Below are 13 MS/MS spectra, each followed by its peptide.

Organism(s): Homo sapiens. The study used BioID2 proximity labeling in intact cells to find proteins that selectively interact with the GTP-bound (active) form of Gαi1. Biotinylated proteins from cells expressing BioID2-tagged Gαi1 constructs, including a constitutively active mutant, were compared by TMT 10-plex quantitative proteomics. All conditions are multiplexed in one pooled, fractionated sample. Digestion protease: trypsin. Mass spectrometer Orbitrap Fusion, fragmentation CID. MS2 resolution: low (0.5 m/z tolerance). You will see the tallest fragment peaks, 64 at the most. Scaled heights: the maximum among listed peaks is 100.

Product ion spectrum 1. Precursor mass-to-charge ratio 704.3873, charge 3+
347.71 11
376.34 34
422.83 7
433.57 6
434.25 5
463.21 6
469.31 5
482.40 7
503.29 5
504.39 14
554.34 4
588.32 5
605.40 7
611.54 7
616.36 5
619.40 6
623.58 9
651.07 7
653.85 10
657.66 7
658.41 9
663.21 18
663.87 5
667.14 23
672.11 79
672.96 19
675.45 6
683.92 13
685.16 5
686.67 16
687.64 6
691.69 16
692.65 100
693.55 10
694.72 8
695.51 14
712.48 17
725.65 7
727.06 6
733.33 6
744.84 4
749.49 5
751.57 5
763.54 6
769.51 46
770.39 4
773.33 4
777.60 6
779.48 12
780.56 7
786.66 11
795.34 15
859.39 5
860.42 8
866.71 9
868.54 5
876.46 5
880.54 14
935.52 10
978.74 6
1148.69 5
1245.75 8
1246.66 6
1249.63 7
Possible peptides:
* [TMT6plex]-PAAAATGPPPGNTSSTQK[TMT6plex] (near certain, 99%)
Calculated monoisotopic mass: 2110.1424 Da
Cleavages seen: 13 of 17
Neutral mass: 2110.140 Da
Assignments: y4 692.65, y11²⁺ 672.11, b7 769.51, y1 376.34, b13²⁺ 667.14, b6 712.48, y6 880.54, y2 504.39, y5 779.48, y14²⁺ 786.66, y4 iso1 693.55, y10²⁺ 623.58, y10 1245.75, b9²⁺ 482.40, y5 iso1 780.56, y3 605.40, b5 611.54, y4-NH3 675.45, y10 iso1 1246.66, b12²⁺ 616.36, b17²⁺ 868.54, b3 469.31, y9 1148.69, b7 iso1 770.39

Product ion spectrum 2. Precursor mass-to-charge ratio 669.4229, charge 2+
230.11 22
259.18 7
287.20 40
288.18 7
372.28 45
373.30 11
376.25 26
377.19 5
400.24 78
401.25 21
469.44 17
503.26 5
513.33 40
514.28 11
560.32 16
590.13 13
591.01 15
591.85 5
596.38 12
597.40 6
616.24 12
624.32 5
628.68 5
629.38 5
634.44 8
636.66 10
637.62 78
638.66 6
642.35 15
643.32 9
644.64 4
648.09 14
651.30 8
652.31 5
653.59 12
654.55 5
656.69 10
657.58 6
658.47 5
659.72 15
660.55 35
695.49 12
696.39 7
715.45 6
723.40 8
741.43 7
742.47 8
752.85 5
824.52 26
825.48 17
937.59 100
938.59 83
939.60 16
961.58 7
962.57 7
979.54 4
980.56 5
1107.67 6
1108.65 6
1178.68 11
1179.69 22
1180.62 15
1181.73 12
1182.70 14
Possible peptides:
* [TMT6plex]-GIPVVEHK[TMT6plex] isolated at M+1 (near certain, 99%)
Calculated monoisotopic mass: 1335.8280 Da
Cleavages seen: 6 of 7
Neutral mass: 1336.831 Da (M+1 peak)
Assignments: y6 937.59, b2 400.24, a2 372.28, b1 287.20, y2 513.33, y1 376.25, b6 824.52, b2 iso1 401.25, b6 iso1 825.48, y6²⁺ or a3 469.44, p-H2O²⁺ 659.72, y3 642.35, b5 695.49, b4 596.38, y2 iso1 514.28, y4-H2O 723.40, b5 iso1 696.39, y4 741.43, a1 259.18, b7 961.58, y1 iso1 377.19, y3-H2O 624.32

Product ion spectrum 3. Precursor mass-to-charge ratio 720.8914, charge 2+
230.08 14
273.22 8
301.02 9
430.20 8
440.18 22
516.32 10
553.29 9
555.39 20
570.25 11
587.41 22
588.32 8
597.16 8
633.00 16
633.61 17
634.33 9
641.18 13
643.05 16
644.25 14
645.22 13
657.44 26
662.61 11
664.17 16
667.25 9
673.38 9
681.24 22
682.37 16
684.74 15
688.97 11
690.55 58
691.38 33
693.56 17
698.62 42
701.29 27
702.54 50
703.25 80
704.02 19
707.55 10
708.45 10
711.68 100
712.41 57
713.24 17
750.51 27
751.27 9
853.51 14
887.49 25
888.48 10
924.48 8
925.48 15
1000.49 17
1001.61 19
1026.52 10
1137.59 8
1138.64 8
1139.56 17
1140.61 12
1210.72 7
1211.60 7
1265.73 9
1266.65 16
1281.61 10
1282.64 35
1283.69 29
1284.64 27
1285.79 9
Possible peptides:
* [TMT6plex]-ANTAYHLHQR isolated at M+1 (near certain, 99%)
Calculated monoisotopic mass: 1438.7632 Da
Cleavages seen: 8 of 9
Neutral mass: 1439.768 Da (M+1 peak)
Assignments: p-H2O²⁺ 711.68, y5 690.55, y5 iso1 691.38, b5 750.51, b6 887.49, y3 440.18, b4 587.41, b7 1000.49, y9 1139.56, y6 853.51, y9 iso1 1140.61, b4-NH3 or y9²⁺ 570.25, b3 516.32, b6 iso1 888.48, b9 1265.73, y5-NH3 673.38, y4 553.29, b1 301.02, y7 924.48, b8 1137.59, b4 iso1 588.32, a1 273.22

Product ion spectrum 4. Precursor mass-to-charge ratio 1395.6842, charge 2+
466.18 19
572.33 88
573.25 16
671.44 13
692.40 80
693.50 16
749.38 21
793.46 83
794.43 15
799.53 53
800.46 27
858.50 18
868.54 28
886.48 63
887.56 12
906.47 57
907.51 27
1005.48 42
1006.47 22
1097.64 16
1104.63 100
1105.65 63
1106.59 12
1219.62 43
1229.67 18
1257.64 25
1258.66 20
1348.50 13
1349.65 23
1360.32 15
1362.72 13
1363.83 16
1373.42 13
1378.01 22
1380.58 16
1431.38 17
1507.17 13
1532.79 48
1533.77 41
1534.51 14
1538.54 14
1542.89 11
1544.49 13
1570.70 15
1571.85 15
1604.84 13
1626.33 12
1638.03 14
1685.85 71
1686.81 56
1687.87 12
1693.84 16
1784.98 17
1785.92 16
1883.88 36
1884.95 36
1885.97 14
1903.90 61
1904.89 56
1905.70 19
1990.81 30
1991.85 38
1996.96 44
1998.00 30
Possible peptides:
* [TMT6plex]-LGGDVQSPNC[Carbamidomethyl]PSEDVVITPESFGR isolated at M+1 (near certain, 99%)
Calculated monoisotopic mass: 2788.3541 Da
Cleavages seen: 13 of 23
Neutral mass: 2789.354 Da (M+1 peak)
Assignments: y10 1104.63, b4 572.33, y7 793.46, y6 692.40, b14 1685.85, b7 886.48, y10 iso1 1105.65, y17 1903.90, y8 906.47, b14 iso1 1686.81, y17 iso1 1904.89, b6 799.53, y14 1532.79, b17 1996.96, y11 1219.62, y9 1005.48, y14 iso1 1533.77, y18 iso1 1991.85, b16 1883.88, b16 iso1 1884.95, y18 1990.81, b17 iso1 1998.00, b7-H2O 868.54, y8 iso1 907.51, b6 iso1 800.46, b10 1257.64, y9 iso1 1006.47, b10 iso1 1258.66, y4 466.18, a10 1229.67, a7 858.50, b15 1784.98, b9 1097.64, b4 iso1 573.25, y6 iso1 693.50, b15 iso1 1785.92, y7 iso1 794.43, b13 1570.70, b13 iso1 1571.85, b5 671.44, b7 iso1 887.56

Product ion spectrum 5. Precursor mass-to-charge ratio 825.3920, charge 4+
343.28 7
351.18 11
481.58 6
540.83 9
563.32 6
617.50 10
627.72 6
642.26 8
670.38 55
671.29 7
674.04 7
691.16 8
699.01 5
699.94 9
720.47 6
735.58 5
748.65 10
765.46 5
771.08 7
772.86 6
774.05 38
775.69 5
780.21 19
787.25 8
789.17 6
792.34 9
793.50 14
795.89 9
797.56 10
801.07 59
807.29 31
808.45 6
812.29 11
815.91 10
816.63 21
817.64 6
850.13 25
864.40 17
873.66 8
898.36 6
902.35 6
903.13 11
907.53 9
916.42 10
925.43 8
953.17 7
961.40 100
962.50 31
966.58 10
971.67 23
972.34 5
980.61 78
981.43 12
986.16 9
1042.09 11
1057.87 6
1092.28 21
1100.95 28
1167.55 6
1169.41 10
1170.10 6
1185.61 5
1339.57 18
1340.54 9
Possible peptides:
* [TMT6plex]-LVPRPGSGSSSGSSN[Deamidated]SGSQPGSHPGSQSGSGER (very likely, 95%)
Calculated monoisotopic mass: 3297.5409 Da
Cleavages seen: 13 of 32
Neutral mass: 3297.539 Da
Assignments: y10 961.40, b19²⁺ 980.61, b15²⁺ 801.07, y14²⁺ 670.38, y10 iso1 962.50, y8 807.29, b22²⁺ or y24-H2O²⁺ 1100.95, y18²⁺ 850.13, b19-H2O²⁺ 971.67, b22-H2O²⁺ 1092.28, b23³⁺ 780.21, y14 1339.57, y9 864.40, b27³⁺ 903.13, b18²⁺ 916.42, y17-H2O²⁺ 797.56, b23²⁺ 1169.41, y14 iso1 1340.54, y19²⁺ or b18-H2O²⁺ 907.53, b13²⁺ 699.94, b9²⁺ 540.83, b1 343.28, y31³⁺ 953.17, y19-H2O²⁺ 898.36, y7 720.47, y8 iso1 808.45, y12 1185.61

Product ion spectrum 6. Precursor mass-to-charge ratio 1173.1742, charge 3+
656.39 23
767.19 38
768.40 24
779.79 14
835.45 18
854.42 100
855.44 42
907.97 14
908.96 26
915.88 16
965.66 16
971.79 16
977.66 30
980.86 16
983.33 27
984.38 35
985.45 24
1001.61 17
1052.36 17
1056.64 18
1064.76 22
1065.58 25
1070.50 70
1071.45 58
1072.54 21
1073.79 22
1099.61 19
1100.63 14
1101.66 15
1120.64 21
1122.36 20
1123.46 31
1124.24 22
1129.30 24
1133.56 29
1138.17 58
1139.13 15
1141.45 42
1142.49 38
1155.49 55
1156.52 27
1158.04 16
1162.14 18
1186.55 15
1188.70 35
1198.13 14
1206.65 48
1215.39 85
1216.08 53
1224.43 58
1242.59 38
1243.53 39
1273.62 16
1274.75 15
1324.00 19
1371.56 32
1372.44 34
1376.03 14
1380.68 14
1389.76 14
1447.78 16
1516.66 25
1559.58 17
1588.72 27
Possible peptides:
* [TMT6plex]-TPDLSNQNSSDQANEEWETASESSDFNER isolated at M+1 (very likely, 85%)
Calculated monoisotopic mass: 3515.5036 Da
Cleavages seen: 15 of 28
Neutral mass: 3516.501 Da (M+1 peak)
Assignments: y7 854.42, y9 1070.50, y9 iso1 1071.45, b18²⁺ 1138.17, b20²⁺ 1224.43, y10 1141.45, y7 iso1 855.44, y10 iso1 1142.49, y6 767.19, y11 1242.59, b19²⁺ 1188.70, y12 iso1 1372.44, y12 1371.56, y8 983.33, b12 1516.66, b4 656.39, b17-H2O²⁺ or y18²⁺ 1064.76, b17²⁺ 1073.79, y19²⁺ 1122.36, b8 1099.61, y9-H2O 1052.36, b15²⁺ 915.88, y16²⁺ 965.66, b16²⁺ 980.86, b10 1273.62, b10 iso1 1274.75, b9 1186.55, b23²⁺ 1376.03, b8 iso1 1100.63

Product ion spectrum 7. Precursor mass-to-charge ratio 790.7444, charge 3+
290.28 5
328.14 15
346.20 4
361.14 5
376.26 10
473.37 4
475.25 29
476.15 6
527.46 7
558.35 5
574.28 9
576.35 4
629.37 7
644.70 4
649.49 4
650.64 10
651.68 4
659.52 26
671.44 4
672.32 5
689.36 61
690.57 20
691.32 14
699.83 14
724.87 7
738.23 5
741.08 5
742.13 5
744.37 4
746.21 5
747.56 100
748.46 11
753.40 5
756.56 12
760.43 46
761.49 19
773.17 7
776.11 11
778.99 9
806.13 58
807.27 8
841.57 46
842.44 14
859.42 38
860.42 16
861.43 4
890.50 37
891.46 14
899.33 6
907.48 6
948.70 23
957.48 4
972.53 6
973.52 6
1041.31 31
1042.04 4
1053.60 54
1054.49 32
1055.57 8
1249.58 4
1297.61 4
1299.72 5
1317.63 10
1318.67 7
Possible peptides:
* [TMT6plex]-N[Deamidated]GFLEVYPFTLVADVNADR (very likely, 95%)
Calculated monoisotopic mass: 2369.2106 Da
Cleavages seen: 11 of 18
Neutral mass: 2369.211 Da
Assignments: b11-H2O²⁺ 747.56, y6 689.36, b12²⁺ 806.13, b7 1053.60, y7 760.43, b13²⁺ 841.57, y8 859.42, b6 890.50, b7 iso1 1054.49, b17²⁺ 1041.31, y4 475.25, y12²⁺ 659.52, b15²⁺ 948.70, y7 iso1 761.49, y8 iso1 860.42, b6 iso1 891.46, b10²⁺ 699.83, b11²⁺ 756.56, y12 1317.63, y5 574.28, y12 iso1 1318.67, y4 iso1 476.15, y9 972.53, y3 361.14, y13²⁺ 741.08, y6-NH3 672.32, y12-H2O 1299.72, y2 290.28, b9²⁺ 649.49, b9 1297.61

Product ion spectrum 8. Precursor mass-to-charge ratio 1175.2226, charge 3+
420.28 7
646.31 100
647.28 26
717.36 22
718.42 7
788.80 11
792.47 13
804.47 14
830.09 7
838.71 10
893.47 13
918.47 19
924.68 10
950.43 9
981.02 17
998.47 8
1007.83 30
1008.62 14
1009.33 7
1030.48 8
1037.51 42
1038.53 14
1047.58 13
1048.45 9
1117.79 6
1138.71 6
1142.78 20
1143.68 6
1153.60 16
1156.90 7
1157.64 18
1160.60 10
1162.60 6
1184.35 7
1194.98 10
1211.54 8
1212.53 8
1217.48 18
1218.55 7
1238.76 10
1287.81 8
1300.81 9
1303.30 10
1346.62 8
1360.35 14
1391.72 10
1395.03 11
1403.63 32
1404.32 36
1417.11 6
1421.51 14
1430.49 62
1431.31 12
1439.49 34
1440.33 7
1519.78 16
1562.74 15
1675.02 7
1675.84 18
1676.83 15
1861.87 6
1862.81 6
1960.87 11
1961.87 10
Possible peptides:
* [TMT6plex]-SAMC[Carbamidomethyl]LTGSPQEQGVSVVSEEGLENSAPESASR isolated at M+1 (near certain, 99%)
Calculated monoisotopic mass: 3521.6453 Da
Cleavages seen: 20 of 31
Neutral mass: 3522.646 Da (M+1 peak)
Assignments: y6 646.31, b26-H2O²⁺ 1430.49, b8 1037.51, b26²⁺ 1439.49, b25²⁺ 1403.63, y6 iso1 647.28, y7 717.36, y9 918.47, b14 1675.84, y12 1217.48, b17²⁺ 981.02, b20²⁺ 1153.60, b12 1519.78, y15 1562.74, b14 iso1 1676.83, y8 804.47, b24²⁺ 1360.35, b8 iso1 1038.53, b5 792.47, b6 893.47, y10 1047.58, b17 1960.87, y23²⁺ 1194.98, b23²⁺ 1303.30, b22²⁺ 1238.76, y11 1160.60, y18²⁺ 924.68, b11 1391.72, b17 iso1 1961.87, y10 iso1 1048.45, b7 950.43, y10-NH3 1030.48, y13 1346.62, b31²⁺ 1675.02, y12 iso1 1218.55, y4 420.28, y7 iso1 718.42, b16 iso1 1862.81, b16 1861.87

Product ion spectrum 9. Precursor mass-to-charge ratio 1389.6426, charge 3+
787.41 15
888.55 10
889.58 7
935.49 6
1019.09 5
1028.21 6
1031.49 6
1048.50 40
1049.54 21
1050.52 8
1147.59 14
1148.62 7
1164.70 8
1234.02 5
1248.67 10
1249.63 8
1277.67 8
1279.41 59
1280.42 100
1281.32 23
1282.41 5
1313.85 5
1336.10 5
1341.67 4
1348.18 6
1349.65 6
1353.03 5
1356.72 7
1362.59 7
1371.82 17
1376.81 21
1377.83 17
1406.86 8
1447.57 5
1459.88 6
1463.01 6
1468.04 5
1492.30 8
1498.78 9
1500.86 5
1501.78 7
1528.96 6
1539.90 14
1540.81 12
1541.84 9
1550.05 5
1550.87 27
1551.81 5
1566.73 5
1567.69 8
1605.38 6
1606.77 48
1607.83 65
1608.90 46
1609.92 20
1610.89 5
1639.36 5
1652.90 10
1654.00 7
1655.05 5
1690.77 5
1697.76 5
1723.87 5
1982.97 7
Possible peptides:
* [TMT6plex]-APDSTAYTQLVYLDDVEQSGSEC[Carbamidomethyl]GTTVC[Carbamidomethyl]TPEDSALR isolated at M+2 (very likely, 90%)
Calculated monoisotopic mass: 4163.8990 Da
Cleavages seen: 15 of 35
Neutral mass: 4165.906 Da (M+2 peak)
Assignments: y29-H2O²⁺ 1606.77, y9 1048.50, y9 iso1 1049.54, b11 1376.81, b11 iso1 1377.83, y7 787.41, y10 1147.59, b12 1539.90, b12 iso1 1540.81, y8 888.55, y11 1248.67, b13 1652.90, b9 1164.70, y27-H2O²⁺ 1492.30, y13 1406.86, b10 1277.67, y11 iso1 1249.63, y10 iso1 1148.62, y8 iso1 889.58, b13 iso1 1654.00, b7 935.49, y9-NH3 1031.49, y12 1349.65, y19²⁺ 1028.21, y14 1566.73, b28²⁺ 1639.36, y31-H2O²⁺ 1723.87, y24²⁺ 1313.85, y19-H2O²⁺ 1019.09, b26-H2O²⁺ 1500.86

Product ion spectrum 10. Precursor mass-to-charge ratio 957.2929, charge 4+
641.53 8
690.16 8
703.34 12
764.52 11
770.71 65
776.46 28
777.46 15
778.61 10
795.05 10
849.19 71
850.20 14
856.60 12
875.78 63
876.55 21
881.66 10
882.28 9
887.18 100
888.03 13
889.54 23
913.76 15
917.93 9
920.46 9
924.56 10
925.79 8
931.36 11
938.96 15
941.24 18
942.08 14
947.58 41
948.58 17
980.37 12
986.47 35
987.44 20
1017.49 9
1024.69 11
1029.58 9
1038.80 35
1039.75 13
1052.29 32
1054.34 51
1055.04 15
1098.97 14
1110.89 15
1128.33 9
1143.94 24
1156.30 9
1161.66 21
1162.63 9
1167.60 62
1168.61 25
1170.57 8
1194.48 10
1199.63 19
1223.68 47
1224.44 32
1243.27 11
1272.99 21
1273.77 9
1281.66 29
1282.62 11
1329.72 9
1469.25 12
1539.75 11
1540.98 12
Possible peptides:
* [TMT6plex]-ITSSSAIYDNPNLIK[TMT6plex]PIPVK[TMT6plex]PSENQQQR isolated at M+1 (near certain, 98%)
Calculated monoisotopic mass: 3824.1405 Da
Cleavages seen: 9 of 27
Neutral mass: 3825.142 Da (M+1 peak)
Assignments: y19³⁺ 887.18, y18³⁺ 849.19, y11²⁺ 770.71, y13²⁺ 875.78, b9 1167.60, y14²⁺ 1054.34, b20³⁺ 947.58, y8 986.47, b15²⁺ 1038.80, b10 1281.66, b6 776.46, b9 iso1 1168.61, b17²⁺ 1143.94, b7 889.54, y18²⁺ 1272.99, y8 iso1 987.44, y15²⁺ 1110.89, b6 iso1 777.46, y21²⁺ or b21²⁺ 1469.25, y11 1539.75, b10 iso1 1282.62, b15-H2O²⁺ 1029.58, y19²⁺ 1329.72

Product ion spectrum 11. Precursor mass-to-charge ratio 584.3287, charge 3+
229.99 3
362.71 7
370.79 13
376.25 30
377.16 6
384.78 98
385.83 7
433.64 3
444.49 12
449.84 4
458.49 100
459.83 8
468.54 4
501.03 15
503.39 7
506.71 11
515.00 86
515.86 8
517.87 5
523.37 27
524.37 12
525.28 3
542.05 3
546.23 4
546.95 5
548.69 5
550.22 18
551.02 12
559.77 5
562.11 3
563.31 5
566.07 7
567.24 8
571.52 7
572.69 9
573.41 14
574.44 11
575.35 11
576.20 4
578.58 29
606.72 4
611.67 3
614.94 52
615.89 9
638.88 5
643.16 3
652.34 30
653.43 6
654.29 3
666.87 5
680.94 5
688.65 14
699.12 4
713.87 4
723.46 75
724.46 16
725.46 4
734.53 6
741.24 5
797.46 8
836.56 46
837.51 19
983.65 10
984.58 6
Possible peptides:
* [TMT6plex]-MVNH[Carbamidomethyl]FIAEFK[TMT6plex] (very likely, 85%)
Calculated monoisotopic mass: 1749.9642 Da
Cleavages seen: 6 of 9
Neutral mass: 1749.964 Da
Assignments: b5²⁺ 458.49, b4²⁺ 384.78, b6²⁺ 515.00, y4 723.46, b8²⁺ 614.94, y5 836.56, y1 376.25, y3 652.34, p-H2O³⁺ 578.58, y2 523.37, y5 iso1 837.51, b7²⁺ 550.22, y4 iso1 724.46, b9²⁺ 688.65, y2 iso1 524.37, y6 983.65, y1 iso1 377.16, y6 iso1 984.58, y3 iso1 653.43

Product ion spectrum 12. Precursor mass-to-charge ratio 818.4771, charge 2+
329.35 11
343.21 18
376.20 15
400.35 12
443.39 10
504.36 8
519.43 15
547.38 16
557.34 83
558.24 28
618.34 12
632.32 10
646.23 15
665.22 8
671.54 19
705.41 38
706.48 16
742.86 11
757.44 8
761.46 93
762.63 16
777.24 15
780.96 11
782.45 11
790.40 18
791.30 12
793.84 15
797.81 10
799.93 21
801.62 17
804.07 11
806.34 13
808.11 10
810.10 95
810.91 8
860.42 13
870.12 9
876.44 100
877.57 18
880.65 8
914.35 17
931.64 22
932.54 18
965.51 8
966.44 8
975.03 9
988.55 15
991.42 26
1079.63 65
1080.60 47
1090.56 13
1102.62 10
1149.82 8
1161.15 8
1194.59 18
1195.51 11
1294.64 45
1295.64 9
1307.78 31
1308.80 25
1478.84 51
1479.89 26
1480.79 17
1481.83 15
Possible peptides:
* [TMT6plex]-VLN[Deamidated]NFISNQK[TMT6plex] (very likely, 95%)
Calculated monoisotopic mass: 1634.9398 Da
Cleavages seen: 8 of 9
Neutral mass: 1634.940 Da
Assignments: b3 557.34, y7 1079.63, y7 iso1 1080.60, y4 705.41, y9 1307.78, b3 iso1 558.24, y9 iso1 1308.80, b6 931.64, b4 671.54, y8 1194.59, y4 iso1 706.48, y1 376.20, y3 618.34, b1 329.35, y8 iso1 1195.51, y2 504.36, y6 965.51

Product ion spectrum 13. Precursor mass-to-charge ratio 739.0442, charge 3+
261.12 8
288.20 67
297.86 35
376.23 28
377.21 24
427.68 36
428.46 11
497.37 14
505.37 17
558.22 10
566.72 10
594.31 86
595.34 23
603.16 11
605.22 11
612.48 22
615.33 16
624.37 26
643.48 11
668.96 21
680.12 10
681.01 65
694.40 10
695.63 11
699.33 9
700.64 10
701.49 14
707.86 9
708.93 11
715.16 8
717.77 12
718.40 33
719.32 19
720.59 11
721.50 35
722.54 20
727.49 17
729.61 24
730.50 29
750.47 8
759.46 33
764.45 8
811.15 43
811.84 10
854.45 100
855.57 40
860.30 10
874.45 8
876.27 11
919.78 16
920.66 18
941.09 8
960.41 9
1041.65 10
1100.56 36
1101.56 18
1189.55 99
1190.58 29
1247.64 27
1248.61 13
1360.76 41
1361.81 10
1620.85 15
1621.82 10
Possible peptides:
* [TMT6plex]-ILDESEDTDLPYPPPQR isolated at M+1 (very likely, 85%)
Calculated monoisotopic mass: 2213.1055 Da
Cleavages seen: 6 of 16
Neutral mass: 2214.111 Da (M+1 peak)
Assignments: y7 854.45, y5 594.31, b10²⁺ 681.01, b12²⁺ 811.15, b10 1360.76, y7 iso1 855.57, y7²⁺ 427.68, y5²⁺ 297.86, a5 759.46, b9 1247.64, b9²⁺ 624.37, b11²⁺ 729.61, y5 iso1 595.34, b9-H2O²⁺ 615.33, b12 1620.85, y4 497.37, b9 iso1 1248.61, b11-H2O²⁺ 720.59, b12 iso1 1621.82, b10 iso1 1361.81, b8²⁺ 566.72